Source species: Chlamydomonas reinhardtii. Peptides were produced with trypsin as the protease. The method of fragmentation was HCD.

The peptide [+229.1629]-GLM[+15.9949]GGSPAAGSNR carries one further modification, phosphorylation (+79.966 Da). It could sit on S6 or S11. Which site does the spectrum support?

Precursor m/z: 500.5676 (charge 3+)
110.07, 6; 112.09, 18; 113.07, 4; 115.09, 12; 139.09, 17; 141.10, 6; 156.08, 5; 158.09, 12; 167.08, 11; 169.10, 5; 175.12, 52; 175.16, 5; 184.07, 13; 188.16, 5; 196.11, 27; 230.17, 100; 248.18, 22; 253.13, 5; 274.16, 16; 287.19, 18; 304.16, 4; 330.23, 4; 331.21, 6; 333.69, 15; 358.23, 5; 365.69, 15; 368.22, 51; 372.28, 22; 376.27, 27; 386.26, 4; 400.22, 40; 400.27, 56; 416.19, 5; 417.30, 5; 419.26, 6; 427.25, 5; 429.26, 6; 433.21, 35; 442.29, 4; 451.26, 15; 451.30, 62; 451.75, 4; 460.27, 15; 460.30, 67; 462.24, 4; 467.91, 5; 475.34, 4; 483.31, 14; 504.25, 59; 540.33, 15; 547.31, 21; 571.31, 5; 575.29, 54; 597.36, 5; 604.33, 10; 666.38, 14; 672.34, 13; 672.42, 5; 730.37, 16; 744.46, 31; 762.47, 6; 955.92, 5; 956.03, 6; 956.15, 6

Localized to S6: [+229.1629]-GLM[+15.9949]GGS[+79.9663]PAAGSNR. What is seen for y(4) at 433.21, y(5) at 504.25 and y(6) at 575.29 fits S6 and does not fit S11.

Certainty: 0.99
Assignments:
ion	m/z
Imm-R-NH3	112.09
y(1)-NH3	158.09
y(1)	175.12
whole tag	230.17
b(1)	287.19
a(2)	372.28
b(2)	400.27
y(4)-NH3	416.19
y(4)	433.21
parent-H3PO4 3+	467.91
b(3)-CH4SO	483.31
y(5)	504.25
b(4)-CH4SO	540.33
b(3)	547.31
y(6)	575.29
b(5)-CH4SO	597.36
b(4)	604.33
y(7)	672.34
b(6)-H3PO4	730.37